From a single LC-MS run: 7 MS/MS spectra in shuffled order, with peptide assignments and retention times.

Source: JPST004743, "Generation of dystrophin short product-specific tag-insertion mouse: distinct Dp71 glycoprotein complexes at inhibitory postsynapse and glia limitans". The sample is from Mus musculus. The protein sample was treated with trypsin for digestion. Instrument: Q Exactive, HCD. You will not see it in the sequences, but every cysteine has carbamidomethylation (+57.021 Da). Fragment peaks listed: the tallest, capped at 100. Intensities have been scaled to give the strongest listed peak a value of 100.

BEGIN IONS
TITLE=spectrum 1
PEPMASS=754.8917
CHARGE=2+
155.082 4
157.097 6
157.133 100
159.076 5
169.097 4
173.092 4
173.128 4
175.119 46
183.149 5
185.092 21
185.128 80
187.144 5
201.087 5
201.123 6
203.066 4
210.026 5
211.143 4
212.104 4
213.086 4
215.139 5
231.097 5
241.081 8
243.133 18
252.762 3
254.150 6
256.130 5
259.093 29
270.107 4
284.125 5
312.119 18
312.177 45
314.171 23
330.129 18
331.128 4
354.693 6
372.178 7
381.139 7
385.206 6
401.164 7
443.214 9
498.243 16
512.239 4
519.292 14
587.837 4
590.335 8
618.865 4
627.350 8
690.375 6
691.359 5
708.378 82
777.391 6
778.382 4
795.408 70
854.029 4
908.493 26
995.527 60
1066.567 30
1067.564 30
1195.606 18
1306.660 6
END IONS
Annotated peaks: 175.119 = y(1)+ +R, 312.177 = y(2)+ +H, 498.243 = y(4)+ +GE, 708.378 = y(6)+ +PL, 795.408 = y(7)+ +S, 908.493 = y(8)+ +L, 995.527 = y(9)+ +S, 1066.567 = y(10)+ +A, 1195.606 = y(11)+ +E, 185.128 = b(2)+ +AL, 314.171 = b(3)+ +E, 443.214 = b(4)+ +E, 690.375 = y(6)-H2O+, 691.359 = y(6)-NH3+, 778.382 = y(7)-NH3+, 157.133 = a(2)+, 157.097 = int(SP-CO), 159.076 = int(AS), 173.092 = int(EA-CO), 173.128 = int(SL-CO), 183.149 = int(PL-CO), 185.092 = int(SP), 201.087 = int(EA), 201.123 = int(SL), 211.143 = int(PL), 215.139 = int(LE-CO), 231.097 = int(EE-CO), 241.081 = int(EE-H2O), 243.133 = int(LE), 259.093 = int(EE), 312.119 = int(EEA-H2O), 330.129 = int(EEA), 372.178 = int(LEE), 385.206 = int(SLSP), 1067.564 = y(10)+ isotope
Top hit: ALEEASLSPLGEHR [99%]
Retention time: 88.8 min

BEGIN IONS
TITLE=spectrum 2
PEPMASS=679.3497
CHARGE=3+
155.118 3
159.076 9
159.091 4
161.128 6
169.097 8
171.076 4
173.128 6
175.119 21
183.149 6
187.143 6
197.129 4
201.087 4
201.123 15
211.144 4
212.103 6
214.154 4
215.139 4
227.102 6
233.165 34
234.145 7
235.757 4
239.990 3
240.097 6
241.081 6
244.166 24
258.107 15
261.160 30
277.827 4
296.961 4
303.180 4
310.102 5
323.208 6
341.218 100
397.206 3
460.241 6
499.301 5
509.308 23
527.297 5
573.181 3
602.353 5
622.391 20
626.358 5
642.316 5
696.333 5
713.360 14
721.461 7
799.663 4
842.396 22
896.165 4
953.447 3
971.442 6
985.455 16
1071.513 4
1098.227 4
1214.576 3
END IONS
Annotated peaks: 244.166 = y(2)+ +PK, 341.218 = y(3)+ +P, 509.308 = y(5)+ +PA, 622.391 = y(6)+ +L, 721.461 = y(7)+ +V, 258.107 = b(3)+ +GAE, 527.297 = b(5)+ +LR, 642.316 = b(6)+ +D, 713.360 = b(7)+ +A, 842.396 = b(8)+ +E, 971.442 = b(9)+ +E, 323.208 = y(3)-H2O+, 240.097 = b(3)-H2O+, 696.333 = b(7)-NH3+, 499.301 = a(5)+, 169.097 = int(PA), 173.128 = int(TV-CO), 183.149 = int(LP-CO), 201.087 = int(AE), 201.123 = int(TV), 211.144 = int(LP)
Top hit: GAELRDAEEQDTVLPAPPK [99%]
Retention time: 101.0 min

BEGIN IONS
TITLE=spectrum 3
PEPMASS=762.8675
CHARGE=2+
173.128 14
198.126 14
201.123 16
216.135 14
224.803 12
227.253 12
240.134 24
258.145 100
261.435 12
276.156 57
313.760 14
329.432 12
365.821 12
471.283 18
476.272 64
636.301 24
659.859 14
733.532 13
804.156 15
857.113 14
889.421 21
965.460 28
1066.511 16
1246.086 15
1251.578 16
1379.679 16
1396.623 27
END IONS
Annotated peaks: 276.156 = y(2)+ +EK, 476.272 = y(4)+ +SL, 636.301 = y(5)+ +C, 965.460 = y(8)+ +ESI, 1066.511 = y(9)+ +T, 1396.623 = y(12)+ +SEN, 216.135 = b(2)+ +KS, 889.421 = b(8)+, 258.145 = y(2)-H2O+, 198.126 = b(2)-H2O+, 173.128 = int(SI-CO), 201.123 = int(SI)
Top hit: KSENTESICSLEK [99%]
Retention time: 52.3 min

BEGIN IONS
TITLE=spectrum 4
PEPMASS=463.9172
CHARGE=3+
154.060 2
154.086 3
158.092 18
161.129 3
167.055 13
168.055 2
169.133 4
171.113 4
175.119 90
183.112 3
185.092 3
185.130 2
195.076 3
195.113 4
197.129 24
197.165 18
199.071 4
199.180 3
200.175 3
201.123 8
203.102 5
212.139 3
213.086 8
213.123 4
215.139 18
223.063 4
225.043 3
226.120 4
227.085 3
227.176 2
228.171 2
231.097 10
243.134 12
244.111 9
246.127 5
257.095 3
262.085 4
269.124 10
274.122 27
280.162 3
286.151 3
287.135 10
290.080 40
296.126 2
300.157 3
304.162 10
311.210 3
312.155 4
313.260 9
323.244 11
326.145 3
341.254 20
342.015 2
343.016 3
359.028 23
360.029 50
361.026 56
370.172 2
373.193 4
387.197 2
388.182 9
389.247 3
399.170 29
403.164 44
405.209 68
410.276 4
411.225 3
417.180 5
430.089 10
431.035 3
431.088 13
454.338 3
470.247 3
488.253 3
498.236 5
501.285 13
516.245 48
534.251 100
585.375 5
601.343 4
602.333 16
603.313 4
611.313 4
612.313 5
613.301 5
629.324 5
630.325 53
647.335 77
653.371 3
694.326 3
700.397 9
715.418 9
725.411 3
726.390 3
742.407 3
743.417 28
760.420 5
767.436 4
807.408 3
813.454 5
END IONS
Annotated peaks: 175.119 = y(1)+ +R, 304.162 = y(2)+ +E, 405.209 = y(3)+ +T, 534.251 = y(4)+ +E, 647.335 = y(5)+ +L, 760.420 = y(6)+ +L, 228.171 = b(2)+ +KV, 341.254 = b(3)+ +I, 501.285 = b(4)+ +C, 630.325 = b(5)+ +E, 743.417 = b(6)+ +L, 158.092 = y(1)-NH3+, 286.151 = y(2)-H2O+, 287.135 = y(2)-NH3+, 387.197 = y(3)-H2O+, 388.182 = y(3)-NH3+, 516.245 = y(4)-H2O+, 629.324 = y(5)-H2O+, 742.407 = y(6)-H2O+, 323.244 = b(3)-H2O+, 612.313 = b(5)-H2O+, 613.301 = b(5)-NH3+, 726.390 = b(6)-NH3+, 200.175 = a(2)+, 313.260 = a(3)+, 602.333 = a(5)+, 715.418 = a(6)+, 199.180 = int(LL-CO), 203.102 = int(ET-CO), 213.086 = int(ET-H2O), 215.139 = int(EL-CO), 227.176 = int(LL), 231.097 = int(ET), 243.134 = int(EL), 246.127 = int(IC-CO), 262.085 = int(CE-CO), 274.122 = int(IC), 290.080 = int(CE), 373.193 = int(VIC), 403.164 = int(ICE)
Top hit: KVICELLETER [99%]
Retention time: 90.6 min

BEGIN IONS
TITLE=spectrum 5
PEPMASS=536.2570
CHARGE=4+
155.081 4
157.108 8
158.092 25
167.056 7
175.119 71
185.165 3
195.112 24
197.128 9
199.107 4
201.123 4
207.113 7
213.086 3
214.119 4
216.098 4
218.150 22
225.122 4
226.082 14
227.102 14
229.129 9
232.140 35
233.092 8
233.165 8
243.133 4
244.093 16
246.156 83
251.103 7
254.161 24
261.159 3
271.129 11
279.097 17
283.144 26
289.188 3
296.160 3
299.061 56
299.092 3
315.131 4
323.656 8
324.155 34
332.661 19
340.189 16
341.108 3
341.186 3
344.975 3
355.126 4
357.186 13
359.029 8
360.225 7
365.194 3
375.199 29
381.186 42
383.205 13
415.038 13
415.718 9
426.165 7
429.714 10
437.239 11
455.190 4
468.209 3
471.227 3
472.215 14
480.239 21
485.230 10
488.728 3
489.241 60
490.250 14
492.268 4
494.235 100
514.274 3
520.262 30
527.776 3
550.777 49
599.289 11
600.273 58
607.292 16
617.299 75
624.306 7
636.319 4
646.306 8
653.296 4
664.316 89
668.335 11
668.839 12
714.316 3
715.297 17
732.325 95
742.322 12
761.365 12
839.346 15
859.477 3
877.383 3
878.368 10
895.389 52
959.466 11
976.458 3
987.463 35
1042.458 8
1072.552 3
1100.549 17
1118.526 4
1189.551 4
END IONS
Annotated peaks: 175.119 = y(1)+ +R, 246.156 = y(2)+ +A, 375.199 = y(3)+ +E, 489.241 = y(4)+ +N, 617.299 = y(5)+ +Q, 732.325 = y(6)+ +D, 895.389 = y(7)+ +Y, 1042.458 = y(8)+ +F, 254.161 = b(2)+ +RP, 383.205 = b(3)+ +E, 520.262 = b(4)+ +H, 607.292 = b(5)+ +S, 664.316 = b(6)+ +G, 332.661 = b(6)++, 761.365 = b(7)+ +P, 381.186 = b(7)++, 429.714 = b(8)++ +P, 987.463 = b(9)+ +E, 494.235 = b(9)++, 1100.549 = b(10)+ +L, 550.777 = b(10)++, 624.306 = b(11)++ +F, 157.108 = y(1)-H2O+, 158.092 = y(1)-NH3+, 229.129 = y(2)-NH3+, 357.186 = y(3)-H2O+, 471.227 = y(4)-H2O+, 472.215 = y(4)-NH3+, 599.289 = y(5)-H2O+, 600.273 = y(5)-NH3+, 714.316 = y(6)-H2O+, 715.297 = y(6)-NH3+, 877.383 = y(7)-H2O+, 878.368 = y(7)-NH3+, 365.194 = b(3)-H2O+, 646.306 = b(6)-H2O+, 323.656 = b(6)-H2O++, 485.230 = b(9)-H2O++, 492.268 = a(4)+, 636.319 = a(6)+, 959.466 = a(9)+, 1072.552 = a(10)+, 155.081 = int(GP), 195.112 = int(PP), 199.107 = int(PE-CO), 216.098 = int(DQ-CO), 225.122 = int(EL-H2O), 227.102 = int(PE), 233.165 = int(LF-CO), 243.133 = int(EL), 244.093 = int(DQ), 251.103 = int(YD-CO), 261.159 = int(LF), 279.097 = int(YD), 315.131 = int(NEA), 324.155 = int(PPE), 426.165 = int(FYD), 437.239 = int(PPEL)
Top hit: RPEHSGPPELFYDQNEAR [99%]
Retention time: 81.7 min

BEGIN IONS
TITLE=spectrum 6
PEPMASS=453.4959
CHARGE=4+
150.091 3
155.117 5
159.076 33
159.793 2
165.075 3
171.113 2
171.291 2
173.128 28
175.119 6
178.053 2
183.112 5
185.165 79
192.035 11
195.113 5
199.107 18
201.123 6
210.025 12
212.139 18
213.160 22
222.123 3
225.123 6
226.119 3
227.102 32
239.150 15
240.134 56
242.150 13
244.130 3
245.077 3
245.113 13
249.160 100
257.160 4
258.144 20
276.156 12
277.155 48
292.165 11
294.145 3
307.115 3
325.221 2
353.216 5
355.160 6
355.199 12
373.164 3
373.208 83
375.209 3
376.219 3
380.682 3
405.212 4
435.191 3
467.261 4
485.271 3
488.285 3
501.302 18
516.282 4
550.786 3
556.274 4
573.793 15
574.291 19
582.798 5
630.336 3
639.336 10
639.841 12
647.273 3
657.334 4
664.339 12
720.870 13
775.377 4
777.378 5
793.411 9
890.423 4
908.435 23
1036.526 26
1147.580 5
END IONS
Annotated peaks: 276.156 = y(2)+ +EK, 373.208 = y(3)+ +P, 501.302 = y(4)+ +K, 793.411 = y(6)+ +EY, 908.435 = y(7)+ +D, 1036.526 = y(8)+ +K, 582.798 = y(9)++ +Q, 639.336 = y(10)++ +L, 720.870 = y(11)++ +Y, 159.076 = b(2)+ +GT, 258.144 = b(3)+ +V, 355.199 = y(3)-H2O+, 242.150 = y(4)-H2O++, 890.423 = y(7)-H2O+, 573.793 = y(9)-H2O++, 630.336 = y(10)-H2O++, 240.134 = b(3)-H2O+, 353.216 = b(4)-H2O+, 516.282 = b(5)-H2O+, 173.128 = int(TV-CO), 183.112 = int(TV-H2O), 185.165 = int(VL-CO), 199.107 = int(PE-CO), 201.123 = int(TV), 213.160 = int(VL), 227.102 = int(PE), 244.130 = int(KD), 245.077 = int(DE), 249.160 = int(LY-CO), 257.160 = int(QK), 277.155 = int(LY), 292.165 = int(YK), 405.212 = int(YLQ), 485.271 = int(LQKD), 574.291 = y(9)-H2O++ isotope, 639.841 = y(10)++ isotope
Top hit: GTVLYLQKDEYKPEK [99%]
Retention time: 74.7 min

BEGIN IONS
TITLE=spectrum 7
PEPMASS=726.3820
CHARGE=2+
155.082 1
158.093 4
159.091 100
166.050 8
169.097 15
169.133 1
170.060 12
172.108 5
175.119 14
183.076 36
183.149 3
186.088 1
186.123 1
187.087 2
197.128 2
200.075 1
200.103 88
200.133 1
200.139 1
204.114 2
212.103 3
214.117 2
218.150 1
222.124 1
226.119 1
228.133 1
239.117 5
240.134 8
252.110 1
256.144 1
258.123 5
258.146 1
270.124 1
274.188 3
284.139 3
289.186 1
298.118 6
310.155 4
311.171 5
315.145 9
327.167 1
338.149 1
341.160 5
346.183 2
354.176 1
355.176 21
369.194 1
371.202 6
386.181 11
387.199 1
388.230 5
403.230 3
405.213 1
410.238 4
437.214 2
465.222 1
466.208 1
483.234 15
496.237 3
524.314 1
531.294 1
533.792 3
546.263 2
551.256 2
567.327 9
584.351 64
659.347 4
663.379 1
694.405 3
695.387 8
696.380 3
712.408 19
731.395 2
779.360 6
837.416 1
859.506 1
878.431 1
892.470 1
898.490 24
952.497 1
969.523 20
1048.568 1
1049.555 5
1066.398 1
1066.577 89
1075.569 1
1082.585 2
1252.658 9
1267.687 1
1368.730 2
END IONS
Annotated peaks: 175.119 = y(1)+ +R, 274.188 = y(2)+ +V, 388.230 = y(3)+ +N, 584.351 = y(5)+ +PV, 712.408 = y(6)+ +Q, 898.490 = y(7)+ +W, 969.523 = y(8)+ +A, 1066.577 = y(9)+ +P, 533.792 = y(9)++, 1252.658 = y(10)+ +W, 200.103 = b(2)+ +AQ, 386.181 = b(3)+ +W, 483.234 = b(4)+ +P, 158.093 = y(1)-NH3+, 371.202 = y(3)-NH3+, 567.327 = y(5)-NH3+, 695.387 = y(6)-NH3+, 952.497 = y(8)-NH3+, 1049.555 = y(9)-NH3+, 183.076 = b(2)-NH3+, 465.222 = b(4)-H2O+, 466.208 = b(4)-NH3+, 172.108 = a(2)+, 169.097 = int(PA), 169.133 = int(PV-CO), 186.123 = int(VN-CO), 197.128 = int(PV), 214.117 = int(VN), 226.119 = int(QP), 256.144 = int(WP-CO), 258.123 = int(AW), 284.139 = int(WP), 311.171 = int(PVN), 315.145 = int(QW), 355.176 = int(WPA), 410.238 = int(PVNV), 159.091 = imm W
Top hit: AQWPAWQPVNVR [99%]
Retention time: 135.5 min